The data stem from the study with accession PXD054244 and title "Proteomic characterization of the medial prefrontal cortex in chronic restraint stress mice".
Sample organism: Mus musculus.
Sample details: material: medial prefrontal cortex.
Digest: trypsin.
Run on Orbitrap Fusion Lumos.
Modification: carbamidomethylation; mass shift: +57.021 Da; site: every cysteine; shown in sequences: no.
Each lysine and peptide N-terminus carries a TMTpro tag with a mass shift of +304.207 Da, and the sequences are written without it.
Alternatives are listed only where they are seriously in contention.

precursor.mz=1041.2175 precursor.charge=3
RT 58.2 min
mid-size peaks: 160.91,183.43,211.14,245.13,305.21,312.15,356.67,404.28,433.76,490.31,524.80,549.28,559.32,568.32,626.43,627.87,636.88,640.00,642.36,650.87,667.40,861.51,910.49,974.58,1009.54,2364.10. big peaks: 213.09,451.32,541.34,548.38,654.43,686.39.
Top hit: VHIPDLSSFAMPLLDGDVENSEK
How sure: 0.99
Molecular formula: C126[13C]14H223N29[15N]4O44S; Share of listed intensity explained: 64%; Bonds covered: 11 of 22; Species: Mus musculus; Order not shown by the fragments: P4-D5, S7-F9, M11-D17, E19-N20, S21-E22
What each peak is:
mz,ion
654.43,b(3)
451.32,y(1)
541.34,b(2)
213.09,int. PD
686.39,b(10)++
568.32,b(8)-H2O++
404.28,b(1)
910.49,y(5)
433.76,b(5)++
211.14,int. IP
626.43,a(3)
667.40,y(3)
305.21,tag ion
490.31,b(6)++
524.80,b(7)-H2O++
1009.54,y(6)
650.87,b(9)++